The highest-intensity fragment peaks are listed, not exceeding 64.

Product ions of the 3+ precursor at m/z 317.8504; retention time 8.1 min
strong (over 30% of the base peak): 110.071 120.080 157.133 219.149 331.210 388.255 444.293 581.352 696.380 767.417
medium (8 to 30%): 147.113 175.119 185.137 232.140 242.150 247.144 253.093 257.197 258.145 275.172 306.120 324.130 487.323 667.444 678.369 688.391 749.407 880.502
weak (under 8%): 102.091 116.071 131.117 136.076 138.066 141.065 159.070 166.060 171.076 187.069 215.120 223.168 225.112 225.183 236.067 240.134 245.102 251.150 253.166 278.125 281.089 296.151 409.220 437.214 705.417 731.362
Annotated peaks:
* 175.119 = y(1)
* 232.140 = y(2)
* 331.210 = y(3)
* 444.293 = y(4)
* 581.352 = y(5)
* 696.380 = y(6)
* 767.417 = y(7)
* 880.502 = y(8)
* 678.369 = y(6)-H2O
* 749.407 = y(7)-H2O
* 157.133 = a(2)
* 251.150 = int. HL
* 253.093 = int. DH
* 324.130 = int. ADH
* 437.214 = int. IADH
* 110.071 = Imm-H
Best candidate: AIADHLVGR (almost certain)
Modifications: none
Calculated mass: 950.5298 Da
Explained intensity: 61%
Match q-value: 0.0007
Residues the ladder does not order: none

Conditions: The digesting enzyme was trypsin.